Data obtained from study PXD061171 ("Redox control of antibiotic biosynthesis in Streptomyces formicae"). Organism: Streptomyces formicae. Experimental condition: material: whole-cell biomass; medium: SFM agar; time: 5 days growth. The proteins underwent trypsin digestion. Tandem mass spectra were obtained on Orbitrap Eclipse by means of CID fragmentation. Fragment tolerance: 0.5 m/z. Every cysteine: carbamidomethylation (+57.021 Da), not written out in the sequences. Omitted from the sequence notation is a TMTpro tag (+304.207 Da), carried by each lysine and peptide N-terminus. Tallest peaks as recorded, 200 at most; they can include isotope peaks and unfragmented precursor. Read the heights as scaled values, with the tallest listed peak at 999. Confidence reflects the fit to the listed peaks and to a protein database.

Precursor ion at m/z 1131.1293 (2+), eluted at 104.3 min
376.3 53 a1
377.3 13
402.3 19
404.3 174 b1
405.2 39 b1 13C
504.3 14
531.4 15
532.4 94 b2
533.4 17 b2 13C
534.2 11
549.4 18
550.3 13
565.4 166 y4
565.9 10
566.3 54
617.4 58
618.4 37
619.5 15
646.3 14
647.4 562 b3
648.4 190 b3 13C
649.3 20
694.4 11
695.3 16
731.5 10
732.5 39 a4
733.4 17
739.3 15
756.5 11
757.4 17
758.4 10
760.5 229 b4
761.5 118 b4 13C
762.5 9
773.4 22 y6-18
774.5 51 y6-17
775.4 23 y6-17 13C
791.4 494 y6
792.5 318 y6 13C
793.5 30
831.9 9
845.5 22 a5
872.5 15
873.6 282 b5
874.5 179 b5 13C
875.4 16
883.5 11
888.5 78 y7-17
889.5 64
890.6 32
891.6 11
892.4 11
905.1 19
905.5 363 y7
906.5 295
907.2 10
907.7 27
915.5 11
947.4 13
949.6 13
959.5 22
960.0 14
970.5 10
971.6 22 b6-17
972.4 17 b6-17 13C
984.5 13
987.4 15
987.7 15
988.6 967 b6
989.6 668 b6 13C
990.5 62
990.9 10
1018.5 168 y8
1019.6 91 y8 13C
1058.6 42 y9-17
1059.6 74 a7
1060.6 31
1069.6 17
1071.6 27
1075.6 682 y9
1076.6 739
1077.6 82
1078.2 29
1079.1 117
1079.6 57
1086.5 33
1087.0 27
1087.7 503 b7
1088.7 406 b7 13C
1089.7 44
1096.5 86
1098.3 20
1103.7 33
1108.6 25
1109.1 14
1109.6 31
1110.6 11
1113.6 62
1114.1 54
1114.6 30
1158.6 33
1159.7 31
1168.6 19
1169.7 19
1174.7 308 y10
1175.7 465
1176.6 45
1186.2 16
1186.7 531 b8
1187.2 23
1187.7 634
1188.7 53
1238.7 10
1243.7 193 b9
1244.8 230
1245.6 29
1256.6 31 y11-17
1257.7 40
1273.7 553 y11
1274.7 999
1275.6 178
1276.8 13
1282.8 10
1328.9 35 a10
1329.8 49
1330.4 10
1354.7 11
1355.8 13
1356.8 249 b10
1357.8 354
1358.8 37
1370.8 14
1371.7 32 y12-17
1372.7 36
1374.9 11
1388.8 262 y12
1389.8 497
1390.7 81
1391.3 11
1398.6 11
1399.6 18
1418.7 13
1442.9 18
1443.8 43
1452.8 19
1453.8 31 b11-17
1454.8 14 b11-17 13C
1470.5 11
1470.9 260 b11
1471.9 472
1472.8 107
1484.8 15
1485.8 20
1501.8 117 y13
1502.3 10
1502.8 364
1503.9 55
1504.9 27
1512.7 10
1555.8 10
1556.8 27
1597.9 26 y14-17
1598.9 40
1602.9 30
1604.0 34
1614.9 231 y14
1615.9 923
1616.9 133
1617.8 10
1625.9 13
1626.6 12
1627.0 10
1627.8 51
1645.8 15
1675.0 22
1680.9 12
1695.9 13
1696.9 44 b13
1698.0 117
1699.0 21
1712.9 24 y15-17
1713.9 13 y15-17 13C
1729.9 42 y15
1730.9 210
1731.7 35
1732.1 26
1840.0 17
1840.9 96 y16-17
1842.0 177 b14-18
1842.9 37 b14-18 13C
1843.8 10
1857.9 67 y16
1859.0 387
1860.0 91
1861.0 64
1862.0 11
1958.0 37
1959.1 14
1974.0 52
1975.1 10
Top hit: VQDLLDVVGLNPEYINR (prob. 0.99)
Formula: C95[13C]7H166N24[15N]2O31; Monoisotopic mass: 2260.2388 Da; Precursor mass error: +2.3 ppm; Intensity explained: 50%; Bonds covered: 12 of 16; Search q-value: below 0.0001; Protein: Oligopeptide transport ATP-binding protein OppF (KY5_5215, A0A291QFJ7); Location: 180-196; Species: Streptomyces formicae; Precursor neutral mass: 2260.244 Da